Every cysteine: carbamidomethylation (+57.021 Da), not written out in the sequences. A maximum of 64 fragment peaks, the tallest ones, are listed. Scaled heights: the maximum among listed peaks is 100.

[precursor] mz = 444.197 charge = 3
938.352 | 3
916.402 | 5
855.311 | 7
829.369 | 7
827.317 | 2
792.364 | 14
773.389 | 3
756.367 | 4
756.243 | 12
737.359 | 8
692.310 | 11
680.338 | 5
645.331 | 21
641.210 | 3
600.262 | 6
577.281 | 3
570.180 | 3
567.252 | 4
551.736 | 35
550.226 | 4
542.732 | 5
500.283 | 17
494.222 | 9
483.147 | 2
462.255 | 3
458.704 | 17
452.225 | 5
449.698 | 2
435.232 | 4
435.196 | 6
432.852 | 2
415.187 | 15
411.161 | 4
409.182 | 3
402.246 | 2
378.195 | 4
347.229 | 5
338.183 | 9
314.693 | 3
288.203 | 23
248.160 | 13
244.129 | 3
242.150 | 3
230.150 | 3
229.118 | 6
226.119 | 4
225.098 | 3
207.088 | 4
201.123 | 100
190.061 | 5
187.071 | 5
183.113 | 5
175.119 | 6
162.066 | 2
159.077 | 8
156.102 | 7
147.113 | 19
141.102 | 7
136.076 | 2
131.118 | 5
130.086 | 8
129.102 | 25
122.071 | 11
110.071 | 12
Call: DIDASHDDDVTK, 99%
Molecular formula: C53H83N15O25 | Calculated monoisotopic mass: 1329.5685 Da | Matched intensity: 56% | Species: Streptomyces albidoflavus | Residues whose order the peaks leave open: D1-I2
What each peak is:
imm H 110.071
y1-H2O 129.102
y1-NH3 130.086
y1 147.113
internal AS 159.077
internal DA 187.071
a2 201.123
internal SH-H2O 207.088
internal SH 225.098
b2 229.118
y2-H2O 230.150
y2 248.160
y3 347.229
internal DASH 411.161
y8-H2O++ 449.698
y8++ 458.704
y4 462.255
internal HDDD 483.147
y9++ 494.222
y10-H2O++ 542.732
y10++ 551.736
y5 577.281
y6 692.310
y7 829.369
y8 916.402

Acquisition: The digest was prepared with trypsin. Instrument used: Orbitrap Exploris 480. Fragmentation used: HCD.